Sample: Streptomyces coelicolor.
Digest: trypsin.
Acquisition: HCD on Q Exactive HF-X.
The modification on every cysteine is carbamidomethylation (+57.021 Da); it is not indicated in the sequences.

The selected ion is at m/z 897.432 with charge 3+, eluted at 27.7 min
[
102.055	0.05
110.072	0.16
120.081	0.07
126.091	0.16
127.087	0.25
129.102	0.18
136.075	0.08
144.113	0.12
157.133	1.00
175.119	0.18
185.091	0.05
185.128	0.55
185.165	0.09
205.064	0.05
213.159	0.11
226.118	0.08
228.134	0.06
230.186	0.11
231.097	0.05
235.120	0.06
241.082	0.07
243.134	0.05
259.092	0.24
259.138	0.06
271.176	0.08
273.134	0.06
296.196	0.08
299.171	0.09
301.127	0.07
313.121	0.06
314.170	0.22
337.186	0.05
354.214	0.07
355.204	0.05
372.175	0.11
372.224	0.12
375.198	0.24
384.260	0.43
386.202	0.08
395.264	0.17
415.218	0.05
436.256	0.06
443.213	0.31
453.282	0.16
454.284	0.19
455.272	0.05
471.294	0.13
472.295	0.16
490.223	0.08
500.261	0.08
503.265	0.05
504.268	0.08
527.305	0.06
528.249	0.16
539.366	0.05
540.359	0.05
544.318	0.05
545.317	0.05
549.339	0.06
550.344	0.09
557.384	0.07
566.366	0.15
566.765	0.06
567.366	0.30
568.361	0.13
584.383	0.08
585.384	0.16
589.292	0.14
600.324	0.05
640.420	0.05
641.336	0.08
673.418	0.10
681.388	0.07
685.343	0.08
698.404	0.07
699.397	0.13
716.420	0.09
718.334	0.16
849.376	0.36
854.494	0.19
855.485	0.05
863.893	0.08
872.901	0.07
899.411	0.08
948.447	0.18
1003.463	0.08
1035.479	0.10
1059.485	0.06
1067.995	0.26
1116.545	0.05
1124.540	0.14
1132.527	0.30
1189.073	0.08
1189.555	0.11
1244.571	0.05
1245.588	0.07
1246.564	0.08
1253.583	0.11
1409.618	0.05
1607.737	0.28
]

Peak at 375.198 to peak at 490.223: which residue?
The gap equals 115.025 and corresponds to aspartate (D), which has a residue mass of 115.027.

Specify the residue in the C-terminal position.
Arginine [R].

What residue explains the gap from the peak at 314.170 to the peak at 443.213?
The separation is 129.043, consistent with glutamate (E) at residue mass 129.043.

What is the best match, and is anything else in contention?
AIEEIGK[Acetyl]YHPTYNPSVMEVDAER
Match probability: 99%

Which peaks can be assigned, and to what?
102.06 E immonium; 110.07 H immonium; 126.09 K(ac)-NH3 immonium; 136.08 Y immonium; 157.13 a2; 175.12 y1; 185.09 int(PS); 185.13 b2; 228.13 int(GK[Acetyl]); 231.10 int(EE-CO); 235.12 int(HP); 241.08 int(EE-H2O); 243.13 int(IE); 259.09 int(EE); 273.13 int(YH-CO); 301.13 int(YH); 314.17 b3; 372.18 int(IEE); 375.20 y3; 415.22 a4; 443.21 b4; 490.22 y4; 566.77 y10(2+); 589.29 y5; 718.33 y6; 849.38 y7; 863.89 y15-H2O(2+); 872.90 y15(2+); 948.45 y8; 1035.48 y9; 1059.49 y18-NH3(2+); 1068.00 y18(2+); 1124.54 y19(2+); 1132.53 y10; 1189.07 y20(2+); 1244.57 y21-H2O(2+); 1246.56 y11; 1253.58 y21(2+); 1409.62 y12; 1607.74 y14

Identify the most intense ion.
mz=157.133; ion=a2; description=the first 2 residues (AI), charge 1+, minus CO

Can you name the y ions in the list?
y1, y3, y4, y5, y6, y7, y8, y9, y10, y11, y12, y14, y15, y18, y19, y20 and y21.